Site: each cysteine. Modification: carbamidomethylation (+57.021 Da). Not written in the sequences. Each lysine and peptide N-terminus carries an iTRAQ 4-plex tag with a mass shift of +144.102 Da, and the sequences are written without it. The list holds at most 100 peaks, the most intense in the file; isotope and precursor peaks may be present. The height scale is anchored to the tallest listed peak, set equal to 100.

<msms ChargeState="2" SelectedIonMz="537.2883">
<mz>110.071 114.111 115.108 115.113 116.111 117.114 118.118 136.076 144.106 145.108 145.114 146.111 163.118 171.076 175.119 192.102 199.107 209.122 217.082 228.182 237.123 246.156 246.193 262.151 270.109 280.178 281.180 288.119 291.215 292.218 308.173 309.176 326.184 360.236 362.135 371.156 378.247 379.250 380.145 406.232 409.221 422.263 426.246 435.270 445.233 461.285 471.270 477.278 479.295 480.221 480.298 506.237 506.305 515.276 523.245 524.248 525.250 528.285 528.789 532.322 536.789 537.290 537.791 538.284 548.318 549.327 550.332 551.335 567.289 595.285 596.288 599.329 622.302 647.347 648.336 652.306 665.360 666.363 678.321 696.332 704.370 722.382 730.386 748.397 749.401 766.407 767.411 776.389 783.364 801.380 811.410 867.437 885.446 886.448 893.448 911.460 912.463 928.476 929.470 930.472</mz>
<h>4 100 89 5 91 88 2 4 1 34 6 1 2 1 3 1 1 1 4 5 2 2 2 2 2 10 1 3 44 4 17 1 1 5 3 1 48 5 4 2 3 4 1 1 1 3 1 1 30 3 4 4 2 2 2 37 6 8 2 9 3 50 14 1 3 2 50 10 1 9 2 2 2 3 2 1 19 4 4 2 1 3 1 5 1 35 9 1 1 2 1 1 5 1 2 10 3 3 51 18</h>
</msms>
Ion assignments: y1 +K at 291.215, y2 +S at 378.247, y3 +T at 479.295, y4 +A at 550.332, y5 +D at 665.360, y6 +T at 766.407, b1 +Y at 308.173, b2 +T at 409.221, b3 +D at 524.248, b4 +A at 595.285, b5 +T at 696.332, b6 +S at 783.364, y2-H2O at 360.236, y3-H2O at 461.285, y4-H2O at 532.322, y5-H2O at 647.347, y5-NH3 at 648.336, y6-H2O at 748.397, b3-H2O at 506.237, b5-H2O at 678.321, a1 at 280.178, a4 at 567.289, precursor-H2O^2 at 528.285, precursor^2 at 537.290, internal-TD at 217.082, internal-TDA-H2O at 270.109, internal-TDA at 288.119, Y immonium at 136.076, intact tag at 145.108, tag reporter at 114.111, tag reporter at 115.108, tag reporter at 115.113, tag reporter at 116.111, tag reporter at 117.114, tag reporter 13C at 118.118, intact tag 13C at 146.111, a1 13C at 281.180, y1 13C at 292.218, b1 13C at 309.176, y2 13C at 379.250, y3 13C at 480.298, b3 13C at 525.250, precursor-H2O^2 13C at 528.789, precursor^2 13C at 537.791, y4 13C at 551.335, b4 13C at 596.288, y5 13C at 666.363, y6-H2O 13C at 749.401, y6 13C at 767.411
Candidate: YTDATSK
ID confidence: 99%
Elemental formula: C41[13C]6H76N10[15N]2O16
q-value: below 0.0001
Protein: DnaJ homolog subfamily C member 3 (Dnajc3, Q91YW3)
Protein's organism: Mus musculus
Order not shown by the fragments: none

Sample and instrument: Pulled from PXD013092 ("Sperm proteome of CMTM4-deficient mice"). The biological source of the sample is Mus musculus. Conditions of this sample: material: sperm; itraq mix: Cmtm4 knockout and wild type. Peptides were generated by digestion with trypsin. The instrument used was Q Exactive.